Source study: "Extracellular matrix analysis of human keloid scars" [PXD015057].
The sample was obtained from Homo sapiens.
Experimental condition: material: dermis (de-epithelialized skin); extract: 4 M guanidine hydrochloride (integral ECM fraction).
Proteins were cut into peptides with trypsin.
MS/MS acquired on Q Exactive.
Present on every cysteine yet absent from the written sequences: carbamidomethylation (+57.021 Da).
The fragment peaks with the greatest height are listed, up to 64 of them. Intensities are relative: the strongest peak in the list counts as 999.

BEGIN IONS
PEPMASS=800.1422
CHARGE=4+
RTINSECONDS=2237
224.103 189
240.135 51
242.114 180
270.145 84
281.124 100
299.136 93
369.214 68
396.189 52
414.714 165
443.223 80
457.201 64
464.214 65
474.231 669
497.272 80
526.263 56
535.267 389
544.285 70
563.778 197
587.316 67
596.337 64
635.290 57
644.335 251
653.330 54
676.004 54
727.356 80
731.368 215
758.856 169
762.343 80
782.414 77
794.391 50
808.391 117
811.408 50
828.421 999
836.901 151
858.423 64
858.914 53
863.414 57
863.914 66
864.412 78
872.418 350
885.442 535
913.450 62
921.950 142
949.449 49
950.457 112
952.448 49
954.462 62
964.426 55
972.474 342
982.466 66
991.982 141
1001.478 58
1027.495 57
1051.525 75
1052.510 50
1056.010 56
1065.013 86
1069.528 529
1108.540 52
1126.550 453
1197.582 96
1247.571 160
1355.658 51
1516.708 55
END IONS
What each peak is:
y4 474.231
y5 587.316
y6 644.335
y7 731.368
y8 828.421
y8++ 414.714
y9 885.442
y9++ 443.223
y10 972.474
y11 1069.528
y11++ 535.267
y12 1126.550
y12++ 563.778
y13 1197.582
y15 1355.658
b3 242.114
b4 299.136
b5 396.189
b9 762.343
b14 1247.571
b17 1516.708
b17++ 758.856
b18++ 808.391
b19++ 836.901
b20++ 872.418
b21++ 921.950
b22++ 950.457
b25++ 1065.013
y4-NH3 457.201
y10-H2O 954.462
y11-H2O 1051.525
y11-NH3 1052.510
y11-H2O++ 526.263
y12-H2O 1108.540
b3-H2O 224.103
b4-H2O 281.124
b20-H2O++ 863.414
b23-H2O++ 991.982
b24-H2O++ 1027.495
b25-H2O++ 1056.010
internal-P[+15.9949]GV 270.145
internal-P[+15.9949]GVV 369.214
internal-PPGPD 464.214
internal-P[+15.9949]GVVGA 497.272
b20-H2O++ isotope 863.914
b20-H2O++ 2nd isotope 864.412
Peptide matches:
1) GPSGPPGPDGNKGEP[+15.9949]GVVGAVGTAGPSGPSGLP[+15.9949]GER [70%]
2) anything else [30%]
Precursor neutral mass: 3196.540 Da